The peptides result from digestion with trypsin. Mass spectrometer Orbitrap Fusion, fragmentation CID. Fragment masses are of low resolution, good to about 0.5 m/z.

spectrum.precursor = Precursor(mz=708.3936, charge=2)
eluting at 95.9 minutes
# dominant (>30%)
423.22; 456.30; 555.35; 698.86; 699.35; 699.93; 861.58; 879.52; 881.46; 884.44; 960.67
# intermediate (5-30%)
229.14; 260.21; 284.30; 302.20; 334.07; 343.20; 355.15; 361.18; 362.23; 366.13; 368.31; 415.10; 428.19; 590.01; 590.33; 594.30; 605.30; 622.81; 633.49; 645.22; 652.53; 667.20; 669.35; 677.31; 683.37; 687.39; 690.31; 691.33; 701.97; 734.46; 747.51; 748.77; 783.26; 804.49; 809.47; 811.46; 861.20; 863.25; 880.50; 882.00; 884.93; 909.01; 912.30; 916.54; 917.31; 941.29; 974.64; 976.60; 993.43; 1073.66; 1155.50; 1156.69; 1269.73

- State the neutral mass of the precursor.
  1414.773 Da, where the mass equals 2 times (m/z − 1.00728).

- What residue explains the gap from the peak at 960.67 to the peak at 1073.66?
  The separation is 112.99, consistent with leucine or isoleucine (L/I) at residue mass 113.08.

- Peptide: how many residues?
  12 residues in total.

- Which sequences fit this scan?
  {"DLNLVNNPIYLK": 0.99}

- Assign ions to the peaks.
  260.21  y2
423.22  y3
633.49  y5
747.51  y6
861.58  y7
960.67  y8
1073.66  y9
594.30  y10++
229.14  b2
343.20  b3
456.30  b4
555.35  b5
669.35  b6
783.26  b7
993.43  b9
1156.69  b10
1269.73  b11
976.60  b9-NH3
428.19  a4
699.35  parent-H2O++

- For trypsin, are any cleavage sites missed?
  No missed sites.